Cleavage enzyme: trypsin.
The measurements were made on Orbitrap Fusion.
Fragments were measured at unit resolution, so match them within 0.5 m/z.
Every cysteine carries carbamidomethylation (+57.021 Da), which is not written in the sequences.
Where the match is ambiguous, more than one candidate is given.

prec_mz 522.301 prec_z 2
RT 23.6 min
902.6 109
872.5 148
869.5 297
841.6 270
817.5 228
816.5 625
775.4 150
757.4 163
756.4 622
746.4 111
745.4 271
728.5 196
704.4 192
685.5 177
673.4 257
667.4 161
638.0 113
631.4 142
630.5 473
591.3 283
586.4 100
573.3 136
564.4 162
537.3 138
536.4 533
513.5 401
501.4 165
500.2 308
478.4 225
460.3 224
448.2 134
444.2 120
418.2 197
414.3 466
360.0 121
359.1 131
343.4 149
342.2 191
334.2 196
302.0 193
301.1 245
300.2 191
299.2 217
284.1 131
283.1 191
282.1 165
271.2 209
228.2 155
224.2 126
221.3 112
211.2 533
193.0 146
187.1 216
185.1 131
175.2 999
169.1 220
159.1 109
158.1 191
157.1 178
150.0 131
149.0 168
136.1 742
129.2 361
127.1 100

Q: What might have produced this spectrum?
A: ARADAVTAIR (0.99)

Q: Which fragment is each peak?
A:
175.2: y(1)
460.3: y(4)
630.5: y(6)
745.4: y(7)
816.5: y(8)
228.2: b(2)
299.2: b(3)
414.3: b(4)
685.5: b(7)
756.4: b(8)
869.5: b(9)
342.2: y(3)-17
211.2: b(2)-17
282.1: b(3)-17
667.4: b(7)-18
271.2: a(3) or y(2)-17
728.5: y(7)-17 or a(8)
513.5: precursor-18^2
631.4: y(6) M+1
746.4: y(7) M+1
757.4: b(8) M+1
817.5: y(8) M+1

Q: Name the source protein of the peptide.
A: Enoyl-CoA hydratase EchA3 (echA3, I7G5A7), residues 214 to 223.

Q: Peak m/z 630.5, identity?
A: The ion y(6) gives the peak at m/z 630.5; it corresponds to the last 6 residues (AVTAIR), charge 1+.